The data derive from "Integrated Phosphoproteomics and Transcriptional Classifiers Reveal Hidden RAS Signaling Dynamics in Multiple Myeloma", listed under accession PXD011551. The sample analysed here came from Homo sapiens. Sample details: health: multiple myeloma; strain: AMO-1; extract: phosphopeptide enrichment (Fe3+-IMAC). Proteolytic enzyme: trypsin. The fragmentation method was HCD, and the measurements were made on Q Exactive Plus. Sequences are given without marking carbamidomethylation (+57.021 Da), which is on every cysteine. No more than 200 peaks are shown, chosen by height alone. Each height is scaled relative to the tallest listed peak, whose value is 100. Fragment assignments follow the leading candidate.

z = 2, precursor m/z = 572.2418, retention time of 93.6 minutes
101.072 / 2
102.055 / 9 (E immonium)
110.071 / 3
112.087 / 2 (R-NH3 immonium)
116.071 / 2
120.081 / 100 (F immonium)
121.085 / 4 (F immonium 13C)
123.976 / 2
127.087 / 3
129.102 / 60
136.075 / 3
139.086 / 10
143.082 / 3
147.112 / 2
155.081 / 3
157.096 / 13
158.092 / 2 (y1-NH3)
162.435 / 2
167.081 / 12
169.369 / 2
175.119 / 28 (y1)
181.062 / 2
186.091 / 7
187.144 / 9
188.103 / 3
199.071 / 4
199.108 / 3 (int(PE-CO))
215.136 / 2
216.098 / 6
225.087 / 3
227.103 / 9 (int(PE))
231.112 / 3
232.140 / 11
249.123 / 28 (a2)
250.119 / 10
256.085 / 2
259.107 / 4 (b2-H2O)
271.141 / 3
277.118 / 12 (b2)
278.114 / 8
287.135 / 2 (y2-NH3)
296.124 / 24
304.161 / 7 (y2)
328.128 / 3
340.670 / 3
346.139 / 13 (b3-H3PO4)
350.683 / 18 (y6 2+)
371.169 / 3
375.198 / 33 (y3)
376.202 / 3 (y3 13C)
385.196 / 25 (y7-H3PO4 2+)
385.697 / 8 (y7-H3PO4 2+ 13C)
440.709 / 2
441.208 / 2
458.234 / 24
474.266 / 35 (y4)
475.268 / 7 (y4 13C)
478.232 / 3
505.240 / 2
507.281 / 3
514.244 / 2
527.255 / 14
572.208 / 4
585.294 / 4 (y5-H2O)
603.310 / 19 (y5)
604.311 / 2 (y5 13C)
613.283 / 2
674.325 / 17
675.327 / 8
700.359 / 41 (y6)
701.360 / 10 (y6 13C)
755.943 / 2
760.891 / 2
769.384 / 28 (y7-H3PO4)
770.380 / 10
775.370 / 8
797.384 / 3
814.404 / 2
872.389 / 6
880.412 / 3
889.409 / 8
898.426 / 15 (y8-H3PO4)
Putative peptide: FES[Phospho]PEVAER (confidence 0.99)
Theoretical neutral mass: 1142.4645 Da; Bond coverage: 7 of 8; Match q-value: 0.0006; Protein's organism: Homo sapiens